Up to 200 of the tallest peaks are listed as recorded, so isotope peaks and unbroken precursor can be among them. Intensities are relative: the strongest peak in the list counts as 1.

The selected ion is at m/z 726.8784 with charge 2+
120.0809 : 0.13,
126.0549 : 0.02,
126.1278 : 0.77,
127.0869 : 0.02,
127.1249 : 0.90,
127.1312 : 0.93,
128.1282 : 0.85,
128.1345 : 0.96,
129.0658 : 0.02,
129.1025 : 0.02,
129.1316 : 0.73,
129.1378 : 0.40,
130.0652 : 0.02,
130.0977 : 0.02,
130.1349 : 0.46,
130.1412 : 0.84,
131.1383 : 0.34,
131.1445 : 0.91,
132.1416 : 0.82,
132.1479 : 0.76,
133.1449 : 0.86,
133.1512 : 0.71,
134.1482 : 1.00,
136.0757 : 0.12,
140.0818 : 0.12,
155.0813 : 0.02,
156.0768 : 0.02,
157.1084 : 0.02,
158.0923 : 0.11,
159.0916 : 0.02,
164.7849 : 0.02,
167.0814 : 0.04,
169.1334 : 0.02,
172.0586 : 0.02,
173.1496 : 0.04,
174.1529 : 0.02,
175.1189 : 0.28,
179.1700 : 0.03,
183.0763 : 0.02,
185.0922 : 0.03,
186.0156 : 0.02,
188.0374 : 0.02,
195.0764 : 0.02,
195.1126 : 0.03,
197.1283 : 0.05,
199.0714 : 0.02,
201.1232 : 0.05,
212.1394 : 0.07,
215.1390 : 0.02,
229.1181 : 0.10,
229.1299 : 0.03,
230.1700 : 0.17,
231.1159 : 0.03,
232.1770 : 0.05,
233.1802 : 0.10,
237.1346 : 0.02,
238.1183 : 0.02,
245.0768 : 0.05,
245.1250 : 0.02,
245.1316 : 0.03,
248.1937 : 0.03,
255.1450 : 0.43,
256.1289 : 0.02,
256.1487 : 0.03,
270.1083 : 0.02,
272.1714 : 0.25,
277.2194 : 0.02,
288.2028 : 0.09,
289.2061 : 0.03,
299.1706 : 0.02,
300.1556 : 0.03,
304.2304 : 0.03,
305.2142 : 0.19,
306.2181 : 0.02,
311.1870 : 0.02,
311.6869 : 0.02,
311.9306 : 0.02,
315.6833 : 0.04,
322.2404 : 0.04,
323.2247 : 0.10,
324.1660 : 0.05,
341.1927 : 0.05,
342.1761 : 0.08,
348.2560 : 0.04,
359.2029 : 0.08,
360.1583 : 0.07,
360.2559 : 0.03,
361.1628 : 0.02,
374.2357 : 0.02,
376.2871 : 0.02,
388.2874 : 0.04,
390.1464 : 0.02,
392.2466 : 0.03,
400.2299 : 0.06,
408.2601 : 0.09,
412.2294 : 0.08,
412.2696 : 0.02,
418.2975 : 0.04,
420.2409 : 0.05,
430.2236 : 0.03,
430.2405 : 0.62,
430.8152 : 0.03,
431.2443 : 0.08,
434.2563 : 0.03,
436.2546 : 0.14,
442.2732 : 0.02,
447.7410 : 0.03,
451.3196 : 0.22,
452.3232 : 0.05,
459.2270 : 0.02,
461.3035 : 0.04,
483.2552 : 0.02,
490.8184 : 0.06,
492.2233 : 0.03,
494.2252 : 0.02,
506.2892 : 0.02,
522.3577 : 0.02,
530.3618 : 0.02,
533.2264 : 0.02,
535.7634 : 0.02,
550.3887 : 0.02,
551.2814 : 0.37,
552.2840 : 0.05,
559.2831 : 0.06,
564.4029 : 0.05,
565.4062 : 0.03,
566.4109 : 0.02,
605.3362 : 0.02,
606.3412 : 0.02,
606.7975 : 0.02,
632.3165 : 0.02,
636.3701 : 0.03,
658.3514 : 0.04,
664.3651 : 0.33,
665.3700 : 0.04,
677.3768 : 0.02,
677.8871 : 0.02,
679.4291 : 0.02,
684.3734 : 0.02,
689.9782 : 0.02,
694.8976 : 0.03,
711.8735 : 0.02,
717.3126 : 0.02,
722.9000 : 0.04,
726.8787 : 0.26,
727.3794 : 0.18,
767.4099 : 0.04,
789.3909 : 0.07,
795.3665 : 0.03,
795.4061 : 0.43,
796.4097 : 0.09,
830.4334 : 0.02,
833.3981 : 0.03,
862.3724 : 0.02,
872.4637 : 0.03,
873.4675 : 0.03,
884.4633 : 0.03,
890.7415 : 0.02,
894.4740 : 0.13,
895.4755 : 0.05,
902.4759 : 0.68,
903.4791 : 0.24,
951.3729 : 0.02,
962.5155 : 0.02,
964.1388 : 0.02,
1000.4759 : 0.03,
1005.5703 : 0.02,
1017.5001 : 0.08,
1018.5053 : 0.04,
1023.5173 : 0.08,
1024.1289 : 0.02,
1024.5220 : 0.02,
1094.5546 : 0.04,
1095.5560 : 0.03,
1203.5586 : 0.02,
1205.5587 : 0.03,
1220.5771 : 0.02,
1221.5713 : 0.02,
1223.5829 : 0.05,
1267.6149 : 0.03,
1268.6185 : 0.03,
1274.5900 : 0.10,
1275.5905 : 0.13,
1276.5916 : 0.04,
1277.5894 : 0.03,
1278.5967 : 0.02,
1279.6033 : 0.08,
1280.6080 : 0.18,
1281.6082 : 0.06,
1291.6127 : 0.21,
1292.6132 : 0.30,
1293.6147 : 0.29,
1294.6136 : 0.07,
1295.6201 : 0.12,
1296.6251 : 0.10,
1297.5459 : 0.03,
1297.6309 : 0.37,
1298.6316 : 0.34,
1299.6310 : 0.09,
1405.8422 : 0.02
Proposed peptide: (tmtpro)-MDLMVEASPR
Confidence in the match: 0.99
Lower-ranked matches: n/a
Bond coverage: 9 of 9; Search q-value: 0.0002; Measured neutral mass: 1451.742 Da
Matched peaks: 126.1278 tag reporter, 127.1249 tag reporter, 127.1312 tag reporter, 128.1282 tag reporter, 128.1345 tag reporter, 129.1316 tag reporter, 129.1378 tag reporter, 130.1349 tag reporter, 130.1412 tag reporter, 131.1383 tag reporter, 131.1445 tag reporter, 132.1416 tag reporter, 132.1479 tag reporter, 133.1449 tag reporter, 133.1512 tag reporter, 134.1482 tag reporter, 157.1084 y1-H2O, 158.0923 y1-NH3, 167.0814 SP-H2O internal, 175.1189 y1, 185.0922 SP internal, 201.1232 DL-CO internal, 229.1181 DL internal, 231.1159 MV internal, 238.1183 ASP-H2O internal, 245.1316 LM internal, 255.1450 y2-NH3, 256.1289 ASP internal, 256.1487 y2-NH3 13C, 272.1714 y2, 300.1556 VEA internal, 305.2142 intact tag, 306.2181 intact tag 13C, 341.1927 y3-H2O, 342.1761 y3-NH3, 359.2029 y3, 360.1583 DLM internal, 361.1628 DLM internal 13C, 408.2601 a1, 412.2294 y4-H2O, 430.2405 y4, 431.2443 y4 13C, 436.2546 b1, 459.2270 DLMV internal, 551.2814 b2, 552.2840 b2 13C, 559.2831 y5, 636.3701 a3, 658.3514 y6, 664.3651 b3, 665.3700 b3 13C, 726.8787 precursor(2+), 727.3794 precursor(2+) 13C, 767.4099 a4, 789.3909 y7, 795.4061 b4, 796.4097 b4 13C, 884.4633 y8-H2O, 894.4740 b5, 895.4755 b5 13C, 902.4759 y8, 903.4791 y8 13C, 1000.4759 y9-NH3, 1017.5001 y9, 1018.5053 y9 13C, 1023.5173 b6, 1024.5220 b6 13C, 1094.5546 b7, 1095.5560 b7 13C

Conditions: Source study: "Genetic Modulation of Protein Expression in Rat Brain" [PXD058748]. Sample source (organism): Rattus norvegicus. Recorded for this sample: material: whole brain. Protein digestion was performed with trypsin. Measured on Orbitrap Fusion (HCD).